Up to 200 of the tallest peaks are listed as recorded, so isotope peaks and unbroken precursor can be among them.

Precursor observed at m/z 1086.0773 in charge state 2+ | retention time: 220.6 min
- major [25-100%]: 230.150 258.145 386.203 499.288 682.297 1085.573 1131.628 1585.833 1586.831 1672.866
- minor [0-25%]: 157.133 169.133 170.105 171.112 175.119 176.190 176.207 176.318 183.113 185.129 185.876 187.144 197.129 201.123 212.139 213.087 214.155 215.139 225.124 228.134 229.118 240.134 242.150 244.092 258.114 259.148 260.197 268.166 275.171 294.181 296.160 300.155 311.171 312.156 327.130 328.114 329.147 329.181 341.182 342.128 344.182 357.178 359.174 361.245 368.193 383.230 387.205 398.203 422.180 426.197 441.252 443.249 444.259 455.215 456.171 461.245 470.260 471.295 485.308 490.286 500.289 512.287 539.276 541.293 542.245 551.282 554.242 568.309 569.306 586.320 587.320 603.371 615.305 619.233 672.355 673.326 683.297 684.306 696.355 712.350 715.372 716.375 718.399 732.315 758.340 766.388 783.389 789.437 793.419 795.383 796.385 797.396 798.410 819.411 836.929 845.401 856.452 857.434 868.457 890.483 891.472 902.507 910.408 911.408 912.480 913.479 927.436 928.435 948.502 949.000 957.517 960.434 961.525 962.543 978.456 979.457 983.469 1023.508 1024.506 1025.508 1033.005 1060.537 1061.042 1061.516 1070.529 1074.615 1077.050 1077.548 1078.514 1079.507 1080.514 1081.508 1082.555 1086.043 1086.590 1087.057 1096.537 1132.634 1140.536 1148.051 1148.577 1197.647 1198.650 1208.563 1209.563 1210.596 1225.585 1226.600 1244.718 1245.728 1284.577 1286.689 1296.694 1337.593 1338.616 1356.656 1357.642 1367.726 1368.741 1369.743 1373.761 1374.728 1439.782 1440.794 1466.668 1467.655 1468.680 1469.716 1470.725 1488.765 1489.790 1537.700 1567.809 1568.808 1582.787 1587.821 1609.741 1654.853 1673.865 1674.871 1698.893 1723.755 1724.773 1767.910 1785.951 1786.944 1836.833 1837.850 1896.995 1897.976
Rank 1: (cam)-SLQLSPDELGLATADLETLK [0.75]
Precursor neutral mass: 2170.140 Da
Fragment annotation: 260.197 [y2]; 361.245 [y3]; 490.286 [y4]; 603.371 [y5]; 718.399 [y6]; 789.437 [y7]; 890.483 [y8]; 961.525 [y9]; 1074.615 [y10]; 1131.628 [y11]; 1244.718 [y12]; 1373.761 [y13]; 1488.765 [y14]; 1585.833 [y15]; 793.419 [y15 2+]; 1672.866 [y16]; 836.929 [y16 2+]; 1785.951 [y17]; 957.517 [y18 2+]; 258.145 [b2]; 386.203 [b3]; 499.288 [b4]; 586.320 [b5]; 927.436 [b8]; 1567.809 [y15-H2O]; 1654.853 [y16-H2O]; 1896.995 [y18-NH3]; 948.502 [y18-H2O 2+]; 240.134 [b2-H2O]; 368.193 [b3-H2O]; 568.309 [b5-H2O]; 910.408 [b8-NH3]; 1023.508 [b9-NH3]; 1080.514 [b10-NH3]; 230.150 [a2]; 471.295 [a4]; 157.133 [LA-CO internal]; 171.112 [LG internal]; 183.113 [LS-H2O internal]; 185.129 [LA internal]; 187.144 [TL-CO internal]; 197.129 [TL-H2O internal]; 201.123 [LS internal]; 213.087 [PD internal]; 214.155 [LQ-CO internal]; 215.139 [TL internal]; 229.118 [DL internal]; 242.150 [LQ internal]; 300.155 [ELG internal]; 311.171 [QLS-H2O internal]; 329.181 [QLS internal]; 342.128 [PDE internal]; 344.182 [LET internal]; 455.215 [PDEL internal]; 259.148 [b2 isotope]; 387.205 [b3 isotope]; 500.289 [b4 isotope]; 587.320 [b5 isotope]; 911.408 [b8-NH3 isotope]; 928.435 [b8 isotope]; 949.000 [y18-H2O 2+ isotope]; 1024.506 [b9-NH3 isotope]; 1081.508 [b10-NH3 isotope]; 1132.634 [y11 isotope]; 1245.728 [y12 isotope]; 1568.808 [y15-H2O isotope]; 1586.831 [y15 isotope]; 1673.865 [y16 isotope]; 1674.871 [y16 2nd isotope]; 1786.944 [y17 isotope]

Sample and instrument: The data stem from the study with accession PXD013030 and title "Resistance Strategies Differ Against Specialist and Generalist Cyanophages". Recorded for this sample: organism: Synechococcus; treatment: cyanophage infection. The proteins underwent trypsin digestion. Instrument: Q Exactive, HCD.